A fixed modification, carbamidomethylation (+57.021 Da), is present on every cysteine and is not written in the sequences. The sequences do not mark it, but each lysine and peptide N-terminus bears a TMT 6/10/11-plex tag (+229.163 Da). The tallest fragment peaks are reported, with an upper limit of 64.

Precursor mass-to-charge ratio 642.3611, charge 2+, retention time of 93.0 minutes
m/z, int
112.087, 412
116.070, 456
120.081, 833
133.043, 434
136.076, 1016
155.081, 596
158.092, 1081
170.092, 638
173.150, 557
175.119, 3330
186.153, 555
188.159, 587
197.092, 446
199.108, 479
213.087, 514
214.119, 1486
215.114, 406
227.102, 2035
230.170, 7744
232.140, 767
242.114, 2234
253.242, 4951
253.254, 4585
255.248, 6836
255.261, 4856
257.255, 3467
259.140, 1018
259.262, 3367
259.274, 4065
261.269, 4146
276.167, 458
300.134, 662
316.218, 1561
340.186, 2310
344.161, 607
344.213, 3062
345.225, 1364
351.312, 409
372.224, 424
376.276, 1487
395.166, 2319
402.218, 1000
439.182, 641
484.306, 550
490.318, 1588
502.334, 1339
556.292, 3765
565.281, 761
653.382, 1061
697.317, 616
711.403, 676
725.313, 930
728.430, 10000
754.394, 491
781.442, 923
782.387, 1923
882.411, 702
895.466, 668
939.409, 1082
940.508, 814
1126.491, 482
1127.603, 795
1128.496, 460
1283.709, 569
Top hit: NPDPELLTR - 99%
Chemical formula: C53[13C]4H95N14[15N]O18 | Monoisotopic mass: 1282.7084 Da | Explained intensity: 38% | Backbone bonds with an ion: 6 of 8 | Protein match: Neutral alpha-glucosidase AB (MGAL_10B088361, A0A8B6E2Z9) | Species: Mytilus galloprovincialis | Neutral mass: 1282.708 Da | Order taken from the database: P2-D3, P4-E5
Fragment assignments: [(728.430, "y6+"), (230.170, "intact tag"), (556.292, "b3+"), (175.119, "y1+"), (344.213, "b1+"), (340.186, "PEL internal"), (782.387, "b5+"), (316.218, "a1+"), (502.334, "y4+"), (158.092, "y1-NH3+"), (259.140, "y2-NH3+"), (940.508, "y8+"), (711.403, "y6-NH3+"), (895.466, "b6+"), (439.182, "PDPE internal"), (1283.709, "parent+"), (754.394, "a5+"), (276.167, "y2+"), (372.224, "y3-NH3+"), (112.087, "R-NH3 immonium")]
Looks chimeric with: GDYCVDLGR (2+), giving y2+ 232.140, y3+ 345.225, b2+ 402.218, b3+ 565.281, b4+ 725.313, y7+ 882.411, b6+ 939.409

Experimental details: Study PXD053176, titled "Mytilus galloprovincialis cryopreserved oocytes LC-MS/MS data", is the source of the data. The biological source of the sample is Mytilus galloprovincialis. Conditions of this sample: material: oocytes; multiplexed conditions: seawater control, DMSO 1.5 M, ethylene glycol 1.5 M, each cryoprotectant with flash freezing or monitored slow freezing; fraction: 2. The protein sample was treated with trypsin for digestion. These spectra were measured on LTQ Orbitrap Elite.